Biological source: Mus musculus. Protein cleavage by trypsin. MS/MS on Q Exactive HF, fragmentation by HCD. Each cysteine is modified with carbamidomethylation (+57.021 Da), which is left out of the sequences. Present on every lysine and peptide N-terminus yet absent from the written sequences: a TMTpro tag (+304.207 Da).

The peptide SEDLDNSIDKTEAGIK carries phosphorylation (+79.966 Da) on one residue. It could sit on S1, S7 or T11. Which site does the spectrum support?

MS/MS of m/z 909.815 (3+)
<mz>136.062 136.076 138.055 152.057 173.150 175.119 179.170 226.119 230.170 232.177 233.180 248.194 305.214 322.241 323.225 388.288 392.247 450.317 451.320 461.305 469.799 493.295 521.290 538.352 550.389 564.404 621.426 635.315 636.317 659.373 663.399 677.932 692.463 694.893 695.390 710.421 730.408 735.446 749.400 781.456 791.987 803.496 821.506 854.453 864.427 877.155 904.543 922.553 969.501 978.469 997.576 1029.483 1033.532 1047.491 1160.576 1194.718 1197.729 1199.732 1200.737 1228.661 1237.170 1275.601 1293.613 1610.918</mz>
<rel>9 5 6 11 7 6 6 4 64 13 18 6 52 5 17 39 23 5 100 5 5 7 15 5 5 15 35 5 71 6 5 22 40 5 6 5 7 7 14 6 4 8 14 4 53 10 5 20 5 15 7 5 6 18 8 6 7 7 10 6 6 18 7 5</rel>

Result: site S7, SEDLDNS(ph)IDKTEAGIK. Localization to S7 is in line with y7 2+ at 677.932, y8 2+ at 735.446 and y6 at 922.553; localization to T11 is not. Ion evidence (b1 at 392.247, b3 at 636.317 and b5 at 864.427) fits S7, not S1.

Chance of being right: 99%
Peak identities: 305.214 [intact tag], 392.247 [b1], 451.320 [y1], 493.295 [a2], 521.290 [b2], 564.404 [y2], 621.426 [y3], 636.317 [b3], 663.399 [int. KTE], 677.932 [y7 2+], 692.463 [y4], 735.446 [y8 2+], 749.400 [b4], 791.987 [y9 2+], 803.496 [y5-H2O], 821.506 [y5], 854.453 [b10-H3PO4 2+], 864.427 [b5], 877.155 [p-H3PO4 3+], 904.543 [y6-H2O], 922.553 [y6], 969.501 [b12-H3PO4 2+], 978.469 [b6], 997.576 [y13-H3PO4 2+], 1033.532 [b14-H3PO4 2+], 1047.491 [b7-H3PO4], 1160.576 [b8-H3PO4], 1275.601 [b9-H3PO4]